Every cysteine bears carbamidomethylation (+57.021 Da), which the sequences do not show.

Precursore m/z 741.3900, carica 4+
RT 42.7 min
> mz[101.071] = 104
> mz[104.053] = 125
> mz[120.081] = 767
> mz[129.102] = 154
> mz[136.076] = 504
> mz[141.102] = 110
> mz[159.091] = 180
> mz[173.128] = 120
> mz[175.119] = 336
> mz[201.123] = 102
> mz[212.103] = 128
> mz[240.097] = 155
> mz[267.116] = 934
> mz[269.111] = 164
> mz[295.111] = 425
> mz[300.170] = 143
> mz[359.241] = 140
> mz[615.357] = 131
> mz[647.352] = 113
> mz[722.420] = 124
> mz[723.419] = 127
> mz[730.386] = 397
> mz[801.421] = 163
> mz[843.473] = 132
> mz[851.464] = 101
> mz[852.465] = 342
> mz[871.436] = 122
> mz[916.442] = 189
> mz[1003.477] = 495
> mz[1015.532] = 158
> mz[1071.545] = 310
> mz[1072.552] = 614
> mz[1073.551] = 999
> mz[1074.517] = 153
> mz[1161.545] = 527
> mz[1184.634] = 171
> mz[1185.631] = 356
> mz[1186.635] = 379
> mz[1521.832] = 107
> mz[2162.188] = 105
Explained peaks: 175.119 y1 +R, 359.241 y3 +AL, 615.357 y5 +QQ, 730.386 y6 +D, 801.421 y7 +A, 916.442 y8 +D, 1003.477 y9 +S, 1074.517 y10 +A, 1161.545 y11 +S, 300.170 b2 +LW, 647.352 b5 +AYL, 843.473 b7-H2O, 101.071 immonium Q, 136.076 immonium Y, 159.091 immonium W
Peptide: LWAYLTIQQLLEQTVSASDADQQALR via the M+1 peak
Reliability: fairly high, 90%
Chemical formula: C131H209N35O43
Explained intensity: 34%
From protein: Inter-alpha-trypsin inhibitor heavy chain H4 (ITIH4, Q14624)

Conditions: The material is from Homo sapiens. Experimental condition: material: blood plasma; clinical group: obesity; extract: undepleted plasma digest. Digest: trypsin. Method used for fragmentation: HCD.